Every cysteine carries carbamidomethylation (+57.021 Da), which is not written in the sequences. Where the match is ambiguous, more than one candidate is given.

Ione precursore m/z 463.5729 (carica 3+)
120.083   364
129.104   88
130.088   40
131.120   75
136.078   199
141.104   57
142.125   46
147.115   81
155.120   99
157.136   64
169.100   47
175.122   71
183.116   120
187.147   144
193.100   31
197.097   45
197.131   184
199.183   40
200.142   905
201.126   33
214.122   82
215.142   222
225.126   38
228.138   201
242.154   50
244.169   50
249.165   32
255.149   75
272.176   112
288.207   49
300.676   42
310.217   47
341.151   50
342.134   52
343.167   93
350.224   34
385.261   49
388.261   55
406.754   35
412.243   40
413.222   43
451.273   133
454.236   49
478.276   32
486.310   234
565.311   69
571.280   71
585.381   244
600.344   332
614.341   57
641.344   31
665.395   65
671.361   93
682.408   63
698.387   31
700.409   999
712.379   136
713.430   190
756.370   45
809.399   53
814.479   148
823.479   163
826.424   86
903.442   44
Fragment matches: {"imm. F": 120.083, "imm. Y": 136.078, "y1+": 175.122, "y2+": 288.207, "y3+": 451.273, "b5+": 571.280, "y4+": 614.341, "y5+": 671.361}
Leading candidate: KTPEDFGYYIR
Reliability: 90%
Other possibilities: -
Chemical formula: C65H93N15O19; Mass error: +14.1 ppm; Matched intensity: 14%; Cleavages seen: 6 of 10; Taxon: Carnobacterium divergens; Precursor neutral mass: 1387.697 Da
Likely co-fragmented peptide: NIDVTIPR/2 at m/z 464.27, with b2+ 228.138, y2+ 272.176, b3+ 343.167, y3+ 385.261, y4+ 486.310, y5+ 585.381, y6+ 700.409

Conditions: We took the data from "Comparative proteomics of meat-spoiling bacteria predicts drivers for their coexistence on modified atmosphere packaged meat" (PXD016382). The sample: material: bacterial cells; medium: meat simulation medium; time: exponential growth phase. Protein cleavage by trypsin. Fragment spectra were generated by HCD and measured on Q Exactive HF-X.